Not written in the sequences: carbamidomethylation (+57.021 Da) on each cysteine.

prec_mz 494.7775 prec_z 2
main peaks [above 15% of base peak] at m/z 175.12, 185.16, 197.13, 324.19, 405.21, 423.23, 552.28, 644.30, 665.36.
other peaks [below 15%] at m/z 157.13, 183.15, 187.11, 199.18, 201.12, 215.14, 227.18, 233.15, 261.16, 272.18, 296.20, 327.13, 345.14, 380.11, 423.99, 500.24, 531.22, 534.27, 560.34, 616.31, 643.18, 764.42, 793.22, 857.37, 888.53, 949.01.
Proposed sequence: [Gln->pyro-Glu]-QLVLFTER
Estimated probability: 0.99
Also possible: none
Mods: cyclisation to pyroglutamate on the N-terminus | Elemental formula: C46H73N11O13 | Share of listed intensity explained: 56% | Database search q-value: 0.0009 | Neutral mass: 987.540 Da
Assignments: 175.12 y1; 197.13 a2; 261.16 int. LF; 296.20 a3; 324.19 b3; 405.21 y3; 534.27 y4-18; 552.28 y4; 665.36 y5

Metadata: The sample originates from Nicotiana benthamiana. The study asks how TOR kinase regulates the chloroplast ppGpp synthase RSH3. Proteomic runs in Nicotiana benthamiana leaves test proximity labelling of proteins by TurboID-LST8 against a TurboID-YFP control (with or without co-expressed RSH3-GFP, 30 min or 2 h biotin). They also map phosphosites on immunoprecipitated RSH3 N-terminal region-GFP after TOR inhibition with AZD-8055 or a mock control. Sample conditions: material: leaf; treatment: biotin labelling; time: 30 min; extract: streptavidin enrichment of biotinylated proteins. The protein sample was treated with trypsin for digestion. Instrument: Q Exactive, HCD.